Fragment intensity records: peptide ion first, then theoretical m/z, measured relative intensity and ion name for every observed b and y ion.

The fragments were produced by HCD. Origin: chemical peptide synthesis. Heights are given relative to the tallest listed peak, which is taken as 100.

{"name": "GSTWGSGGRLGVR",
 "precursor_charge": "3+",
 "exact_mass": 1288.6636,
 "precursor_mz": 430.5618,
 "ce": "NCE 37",
 "x": [145.061, 175.119, 222.650, 274.187, 300.701, 329.211, 331.209, 357.722, 401.238, 429.749, 444.293, 522.789, 573.312, 858.490],
 "intensity": [6.2, 30.8, 0.3, 2.0, 0.4, 0.6, 10.3, 6.0, 13.6, 100.0, 11.7, 41.1, 8.4, 2.6],
 "ion": ["b2", "y1", "y4²⁺", "y2", "y5²⁺", "y6²⁺", "y3", "y7²⁺", "y8²⁺", "y9²⁺", "y4", "y10²⁺", "y11²⁺", "y9"]}

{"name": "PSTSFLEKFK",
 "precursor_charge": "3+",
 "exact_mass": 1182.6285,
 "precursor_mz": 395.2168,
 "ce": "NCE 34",
 "x": [147.113, 185.092, 286.140, 294.181, 332.705, 373.172, 422.276, 449.755, 500.279, 520.240, 543.795, 551.319, 664.403, 811.471, 898.503],
 "intensity": [49.4, 28.2, 18.9, 87.7, 8.5, 47.2, 54.5, 15.8, 21.9, 17.7, 11.1, 100.0, 59.9, 30.6, 47.5],
 "ion": ["y1", "b2", "b3", "y2", "y5²⁺", "b4", "y3", "y7²⁺", "y8²⁺", "b5", "y9²⁺", "y4", "y5", "y6", "y7"]}

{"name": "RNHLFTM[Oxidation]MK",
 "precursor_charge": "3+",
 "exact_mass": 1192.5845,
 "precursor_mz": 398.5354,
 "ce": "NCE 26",
 "x": [147.113, 204.609, 261.151, 271.151, 278.153, 334.685, 337.156, 385.209, 393.698, 408.210, 425.189, 458.727, 521.294, 524.247, 526.236, 673.305, 786.389],
 "intensity": [14.3, 18.1, 16.8, 11.1, 5.9, 5.6, 0.8, 11.2, 1.1, 100.0, 4.6, 8.4, 13.4, 0.9, 22.1, 38.9, 4.0],
 "ion": ["y1", "b3²⁺", "b4²⁺", "b2", "y2", "b5²⁺", "y5²⁺", "b6²⁺", "y6²⁺", "b3", "y3", "b7²⁺", "b4", "b8²⁺", "y4", "y5", "y6"]}

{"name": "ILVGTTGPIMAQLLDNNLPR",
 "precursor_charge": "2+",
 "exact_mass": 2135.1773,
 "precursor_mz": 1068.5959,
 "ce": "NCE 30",
 "x": [175.119, 227.175, 272.172, 326.244, 383.265, 385.256, 499.299, 613.342, 642.382, 728.369, 739.435, 747.909, 841.453, 954.537, 955.512, 1082.595, 1153.632, 1284.673, 1494.810, 1551.831, 1652.879, 1810.948],
 "intensity": [15.5, 75.5, 66.7, 8.9, 13.2, 16.4, 15.4, 61.2, 12.5, 50.4, 8.3, 17.6, 49.1, 51.1, 29.7, 47.0, 82.9, 85.1, 100.0, 87.7, 33.4, 17.8],
 "ion": ["y1", "b2", "y2", "b3", "b4", "y3", "y4", "y5", "b7", "y6", "b8", "y13²⁺", "y7", "y8", "y18²⁺", "y9", "y10", "y11", "y13", "y14", "y15", "y17"]}

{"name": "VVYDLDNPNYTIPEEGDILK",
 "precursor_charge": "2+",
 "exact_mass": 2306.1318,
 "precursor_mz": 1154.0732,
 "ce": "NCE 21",
 "x": [147.113, 199.144, 260.197, 362.207, 373.281, 477.234, 488.308, 545.329, 590.318, 674.372, 705.345, 744.883, 801.904, 819.388, 859.418, 900.467, 915.960, 916.441, 973.473, 1013.551, 1030.484, 1055.005, 1114.599, 1193.547, 1294.595, 1407.679, 1488.758, 1602.801, 1633.774, 1717.828, 1762.817, 1830.912, 1945.939],
 "intensity": [1.4, 1.8, 2.3, 1.2, 1.3, 3.5, 0.6, 4.0, 4.6, 2.4, 8.0, 0.9, 0.5, 15.7, 0.3, 100.0, 0.9, 2.2, 1.2, 8.7, 2.4, 4.5, 10.9, 7.2, 4.1, 16.2, 21.4, 5.2, 0.3, 3.4, 0.4, 0.5, 0.4],
 "ion": ["y1", "b2", "y2", "b3", "y3", "b4", "y4", "y5", "b5", "y6", "b6", "y13²⁺", "y14²⁺", "b7", "y15²⁺", "y8", "y16²⁺", "b8", "y17²⁺", "y9", "b9", "y18²⁺", "y10", "b10", "b11", "b12", "y13", "y14", "b14", "y15", "b15", "y16", "y17"]}

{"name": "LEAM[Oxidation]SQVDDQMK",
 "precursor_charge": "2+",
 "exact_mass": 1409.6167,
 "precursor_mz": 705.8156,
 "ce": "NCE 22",
 "x": [147.113, 243.134, 278.153, 314.171, 406.212, 461.206, 521.239, 548.238, 549.234, 584.752, 636.266, 649.274, 676.297, 735.334, 775.365, 863.393, 890.392, 950.425, 1005.419, 1097.460, 1168.497, 1264.518, 1297.540],
 "intensity": [12.0, 43.7, 7.6, 19.7, 7.8, 27.3, 12.9, 8.6, 12.1, 100.0, 38.8, 15.1, 11.4, 32.5, 11.7, 16.8, 3.4, 69.7, 6.1, 21.5, 46.1, 5.6, 2.2],
 "ion": ["y1", "b2", "y2", "b3", "y3", "b4", "y4", "b5", "y9²⁺", "y10²⁺", "y5", "y11²⁺", "b6", "y6", "b7", "y7", "b8", "y8", "b9", "y9", "y10", "b11", "y11"]}

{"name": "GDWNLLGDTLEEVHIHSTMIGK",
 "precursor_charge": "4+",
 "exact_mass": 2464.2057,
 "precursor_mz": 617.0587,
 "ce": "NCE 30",
 "x": [147.113, 173.056, 204.134, 317.218, 359.135, 473.178, 512.274, 561.808, 586.262, 626.329, 627.324, 636.339, 690.851, 747.393, 773.397, 797.917, 855.430, 883.941, 886.482, 940.483, 1023.540],
 "intensity": [8.8, 8.8, 24.6, 7.0, 7.1, 6.4, 18.7, 15.0, 21.6, 33.3, 18.2, 22.4, 100.0, 46.5, 23.5, 32.9, 25.7, 99.6, 9.9, 28.6, 25.1],
 "ion": ["y1", "b2", "y2", "y3", "b3", "b4", "y9²⁺", "y10²⁺", "b5", "y11²⁺", "y17³⁺", "y6", "y12²⁺", "y13²⁺", "y7", "y14²⁺", "y15²⁺", "y16²⁺", "y8", "y17²⁺", "y9"]}

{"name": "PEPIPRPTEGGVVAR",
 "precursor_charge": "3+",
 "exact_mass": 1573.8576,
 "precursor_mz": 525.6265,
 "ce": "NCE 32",
 "x": [175.119, 227.103, 246.156, 324.155, 345.224, 437.239, 443.243, 509.272, 521.294, 558.336, 566.293, 569.820, 626.362, 674.888, 739.410, 885.479],
 "intensity": [4.3, 17.0, 0.4, 0.8, 0.9, 0.3, 0.5, 0.5, 0.5, 1.2, 0.6, 26.6, 3.1, 100.0, 6.7, 1.8],
 "ion": ["y1", "b2", "y2", "b3", "y3", "b4", "y9²⁺", "b9²⁺", "y10²⁺", "y6", "b11²⁺", "y11²⁺", "y12²⁺", "y13²⁺", "y14²⁺", "y9"]}

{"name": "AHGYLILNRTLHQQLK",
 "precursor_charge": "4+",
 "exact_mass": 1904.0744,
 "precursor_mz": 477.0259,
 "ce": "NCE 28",
 "x": [147.113, 209.103, 260.197, 266.125, 327.190, 417.582, 429.188, 455.277, 492.972, 516.314, 542.272, 549.302, 569.328, 570.320, 612.020, 625.870, 626.862, 655.356, 682.412, 738.954],
 "intensity": [21.2, 58.7, 5.8, 4.2, 9.9, 8.1, 11.0, 12.1, 9.8, 11.3, 46.6, 17.7, 38.3, 14.0, 7.6, 100.0, 37.7, 12.6, 37.7, 27.5],
 "ion": ["y1", "b2", "y2", "b3", "y5²⁺", "y10³⁺", "b4", "y11³⁺", "y12³⁺", "y4", "b5", "b14³⁺", "y9²⁺", "b10²⁺", "y15³⁺", "y10²⁺", "b11²⁺", "b6", "y11²⁺", "y12²⁺"]}

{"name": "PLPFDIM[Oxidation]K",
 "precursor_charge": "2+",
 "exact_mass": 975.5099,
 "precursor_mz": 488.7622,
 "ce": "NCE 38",
 "x": [147.113, 211.144, 294.148, 383.694, 407.232, 522.259, 669.328, 766.380],
 "intensity": [100.0, 83.6, 74.3, 46.7, 68.5, 42.2, 45.2, 70.2],
 "ion": ["y1", "b2", "y2", "y6²⁺", "y3", "y4", "y5", "y6"]}